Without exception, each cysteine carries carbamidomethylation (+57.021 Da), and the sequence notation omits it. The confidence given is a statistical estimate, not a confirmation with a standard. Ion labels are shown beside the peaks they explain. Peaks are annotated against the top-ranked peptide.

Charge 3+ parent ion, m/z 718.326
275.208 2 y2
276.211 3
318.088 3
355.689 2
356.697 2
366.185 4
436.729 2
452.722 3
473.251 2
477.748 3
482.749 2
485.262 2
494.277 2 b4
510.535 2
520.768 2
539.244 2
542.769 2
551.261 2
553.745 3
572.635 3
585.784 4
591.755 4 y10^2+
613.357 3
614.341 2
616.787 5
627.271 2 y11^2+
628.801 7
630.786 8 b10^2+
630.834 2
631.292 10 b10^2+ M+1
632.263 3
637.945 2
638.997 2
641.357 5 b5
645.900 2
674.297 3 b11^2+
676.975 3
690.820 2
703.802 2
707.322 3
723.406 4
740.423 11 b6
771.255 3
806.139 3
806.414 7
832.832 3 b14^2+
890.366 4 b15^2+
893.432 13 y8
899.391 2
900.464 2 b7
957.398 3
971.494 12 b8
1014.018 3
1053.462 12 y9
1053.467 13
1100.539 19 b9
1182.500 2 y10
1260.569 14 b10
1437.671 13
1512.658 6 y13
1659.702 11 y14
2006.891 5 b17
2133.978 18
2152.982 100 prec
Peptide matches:
1) KLDHFVCAECSSDDDVKK, probability 99%
Modifications: only the fixed ones | Bonds covered: 12 of 17 | Observed mass: 2151.956 Da | Residues the ladder does not order: K1-H4, S12-D14

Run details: Sampled organism(s): Arabidopsis thaliana. Experimental condition: material: seedlings; time: 10 days; extract: anti-GFP immunoprecipitation. The proteins were cleaved with trypsin. Instrument: timsTOF Pro (fragmentation by CID).